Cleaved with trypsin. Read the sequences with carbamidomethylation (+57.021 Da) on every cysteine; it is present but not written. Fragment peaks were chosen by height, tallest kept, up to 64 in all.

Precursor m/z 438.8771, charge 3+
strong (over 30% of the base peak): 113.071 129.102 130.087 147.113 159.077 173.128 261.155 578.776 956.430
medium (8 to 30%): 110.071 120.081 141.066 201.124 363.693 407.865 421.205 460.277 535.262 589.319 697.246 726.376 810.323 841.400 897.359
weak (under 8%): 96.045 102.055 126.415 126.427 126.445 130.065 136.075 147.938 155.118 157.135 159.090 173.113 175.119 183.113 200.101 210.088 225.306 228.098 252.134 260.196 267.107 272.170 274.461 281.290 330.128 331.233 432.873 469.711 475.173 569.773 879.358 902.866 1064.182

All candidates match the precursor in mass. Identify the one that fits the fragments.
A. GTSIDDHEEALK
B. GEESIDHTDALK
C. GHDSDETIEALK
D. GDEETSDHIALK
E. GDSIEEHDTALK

GTSIDDHEEALK (A). Matched ions (b and y): 13 for A, 3 for B, 4 for C, 3 for D and 3 for E.

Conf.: very high
Peak annotations: 102.06 -> Imm-E, 110.07 -> Imm-H, 129.10 -> y1-H2O+, 130.09 -> y1-NH3+, 141.07 -> b2-H2O+, 147.11 -> y1+, 159.08 -> b2+, 173.13 -> internal SI-CO, 183.11 -> internal SI-H2O, 201.12 -> internal SI, 228.10 -> b3-H2O+, 260.20 -> y2+, 267.11 -> internal HE, 330.13 -> internal EEA, 331.23 -> y3+, 363.69 -> y6++, 421.21 -> y7++, 432.87 -> p-H2O+++, 460.28 -> y4+, 469.71 -> y8-H2O++, 535.26 -> y9++, 569.77 -> y10-H2O++, 578.78 -> y10++, 589.32 -> y5+, 726.38 -> y6+, 841.40 -> y7+, 956.43 -> y8+